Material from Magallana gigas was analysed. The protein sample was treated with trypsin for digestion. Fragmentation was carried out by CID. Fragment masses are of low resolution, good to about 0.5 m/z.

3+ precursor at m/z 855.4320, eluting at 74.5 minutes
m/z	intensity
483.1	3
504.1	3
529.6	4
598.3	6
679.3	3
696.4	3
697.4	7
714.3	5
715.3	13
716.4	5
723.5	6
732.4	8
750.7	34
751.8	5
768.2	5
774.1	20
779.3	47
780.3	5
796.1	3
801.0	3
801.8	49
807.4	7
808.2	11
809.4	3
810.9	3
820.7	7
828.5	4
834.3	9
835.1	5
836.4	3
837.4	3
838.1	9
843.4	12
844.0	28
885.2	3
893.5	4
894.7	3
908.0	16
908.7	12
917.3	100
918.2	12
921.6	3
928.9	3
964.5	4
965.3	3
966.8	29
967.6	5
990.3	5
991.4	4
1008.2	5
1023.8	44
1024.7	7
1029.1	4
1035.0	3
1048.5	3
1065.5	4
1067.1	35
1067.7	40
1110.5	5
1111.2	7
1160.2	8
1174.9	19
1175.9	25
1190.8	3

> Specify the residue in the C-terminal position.
Lysine, symbol K.

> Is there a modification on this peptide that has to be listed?
Yes: oxidation on M9.

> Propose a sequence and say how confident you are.
GSTWSNVEM(ox)GPPDAILGITEAFKK (confident)

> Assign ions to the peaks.
715.3	b7-NH3
716.4	b7-NH3 M+1
732.4	b7
750.7	y14^2
774.1	y21^3
779.3	y15^2
843.4	b8-H2O or y16-H2O^2
893.5	y8
908.0	y17-H2O^2
917.3	y17^2
966.8	y18^2
1023.8	y19^2
1065.5	b10
1067.1	y20^2
1160.2	y21^2
1190.8	y11

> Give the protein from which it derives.
Aspartate aminotransferase (A0A8W8JXT7), residues 29 to 52; it is shared, with other genes numbering 1.

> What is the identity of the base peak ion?
m/z 917.3 corresponds to y17^2, i.e. the last 17 residues (EMGPPDAILGITEAFKK), charge 2+.

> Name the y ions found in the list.
y8, y11, y14, y15, y17, y18, y19, y20 and y21.

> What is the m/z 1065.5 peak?
The ion at m/z 1065.5 is b10, corresponding to the first 10 residues (GSTWSNVEMG), charge 1+.